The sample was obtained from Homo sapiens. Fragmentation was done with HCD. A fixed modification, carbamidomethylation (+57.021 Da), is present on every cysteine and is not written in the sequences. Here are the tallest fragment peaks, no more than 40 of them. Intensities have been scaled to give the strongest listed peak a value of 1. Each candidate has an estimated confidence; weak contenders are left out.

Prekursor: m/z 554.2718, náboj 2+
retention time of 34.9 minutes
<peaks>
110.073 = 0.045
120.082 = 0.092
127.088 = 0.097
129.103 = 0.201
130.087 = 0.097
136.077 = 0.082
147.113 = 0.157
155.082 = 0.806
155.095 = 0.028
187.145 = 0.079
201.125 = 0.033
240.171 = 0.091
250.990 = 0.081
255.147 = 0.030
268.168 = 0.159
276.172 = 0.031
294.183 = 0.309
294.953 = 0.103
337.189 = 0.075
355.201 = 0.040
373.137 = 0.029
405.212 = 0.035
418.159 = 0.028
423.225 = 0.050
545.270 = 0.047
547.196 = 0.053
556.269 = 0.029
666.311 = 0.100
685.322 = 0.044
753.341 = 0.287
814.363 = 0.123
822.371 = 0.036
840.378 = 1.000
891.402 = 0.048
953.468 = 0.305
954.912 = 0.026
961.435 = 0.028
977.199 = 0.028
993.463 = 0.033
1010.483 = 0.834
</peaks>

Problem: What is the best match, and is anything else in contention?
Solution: PGISSNEEFK
Probability: 99%
Runners-up: none

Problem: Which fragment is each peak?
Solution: y1 +K at 147.113; y2 +F at 294.183; y3 +E at 423.225; y5 +NE at 666.311; y6 +S at 753.341; y7 +S at 840.378; y8 +I at 953.468; y9 +G at 1010.483; b2 +PG at 155.082; b3 +I at 268.168; b4 +S at 355.201; b6 +SN at 556.269; b7 +E at 685.322; b8 +E at 814.363; b9 +F at 961.435; y1-H2O at 129.103; y1-NH3 at 130.087; y2-H2O at 276.172; y3-H2O at 405.212; y7-H2O at 822.371; y9-NH3 at 993.463; b4-H2O at 337.189; a2 at 127.088; a3 at 240.171; parent-H2O^2 at 545.270; int IS at 201.125; int NEE at 373.137; int SSNE at 418.159; immonium F at 120.082

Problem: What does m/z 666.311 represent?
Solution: You are looking at y5 at m/z 666.311, which corresponds to the last 5 residues (NEEFK), charge 1+.

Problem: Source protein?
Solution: Cyclin-dependent kinase 17 (CDK17, Q00537), residues 414 to 423.

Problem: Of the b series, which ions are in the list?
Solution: b2, b3, b4, b6, b7, b8 and b9.

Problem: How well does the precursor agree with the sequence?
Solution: The computed m/z is 554.2695; the error is therefore +4.2 ppm.